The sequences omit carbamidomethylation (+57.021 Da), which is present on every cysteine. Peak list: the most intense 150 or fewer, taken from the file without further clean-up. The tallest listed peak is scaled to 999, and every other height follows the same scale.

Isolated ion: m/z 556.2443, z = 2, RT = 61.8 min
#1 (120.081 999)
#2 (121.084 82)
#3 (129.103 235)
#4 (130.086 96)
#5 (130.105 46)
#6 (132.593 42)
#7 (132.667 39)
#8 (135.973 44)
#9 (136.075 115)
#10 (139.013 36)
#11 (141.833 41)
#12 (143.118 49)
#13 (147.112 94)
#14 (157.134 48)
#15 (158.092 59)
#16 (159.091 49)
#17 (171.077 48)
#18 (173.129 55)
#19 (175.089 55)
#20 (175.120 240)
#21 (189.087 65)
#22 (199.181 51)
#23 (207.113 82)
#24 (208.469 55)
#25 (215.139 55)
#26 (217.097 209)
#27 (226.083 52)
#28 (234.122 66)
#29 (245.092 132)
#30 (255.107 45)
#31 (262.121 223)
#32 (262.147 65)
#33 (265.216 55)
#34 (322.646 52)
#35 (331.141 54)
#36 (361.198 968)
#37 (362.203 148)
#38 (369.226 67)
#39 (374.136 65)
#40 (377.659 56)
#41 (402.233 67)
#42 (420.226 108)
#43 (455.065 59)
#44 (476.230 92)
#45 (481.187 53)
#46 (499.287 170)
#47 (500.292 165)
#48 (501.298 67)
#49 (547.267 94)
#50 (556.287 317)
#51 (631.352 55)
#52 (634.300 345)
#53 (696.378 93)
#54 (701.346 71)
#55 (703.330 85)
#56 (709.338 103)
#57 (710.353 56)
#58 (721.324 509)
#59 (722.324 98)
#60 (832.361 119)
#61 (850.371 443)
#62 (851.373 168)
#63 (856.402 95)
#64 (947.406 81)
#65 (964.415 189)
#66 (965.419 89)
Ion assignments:
- 175.12: y1 +R
- 361.20: y2 +W
- 476.23: y3 +D
- 547.27: y4 +A
- 634.30: y5 +S
- 721.32: y6 +S
- 850.37: y7 +E
- 964.42: y8 +N
- 262.12: b2 +FN
- 158.09: y1-NH3
- 703.33: y6-H2O
- 832.36: y7-H2O
- 947.41: y8-NH3
- 245.09: b2-NH3
- 374.14: b3-NH3
- 234.12: a2
- 120.08: imm. F
- 159.09: imm. W
- 121.08: imm. F iso1
- 362.20: y2 iso1
- 722.32: y6 iso1
- 851.37: y7 iso1
- 965.42: y8 iso1
Possible peptides: {"FNESSADWR": "99%"}
Explained intensity: 61%; Bond coverage: 8 of 8; Protein match: Fatty acid synthase (FASN, P49327); Position in protein: 1800-1808; Taxon: Homo sapiens; Precursor neutral mass: 1110.474 Da; Termini: one end was not made by the enzyme

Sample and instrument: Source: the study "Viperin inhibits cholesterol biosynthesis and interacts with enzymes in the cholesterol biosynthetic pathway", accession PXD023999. The sample was obtained from Homo sapiens. Enzyme: trypsin. MS/MS on Orbitrap Fusion, fragmentation by HCD.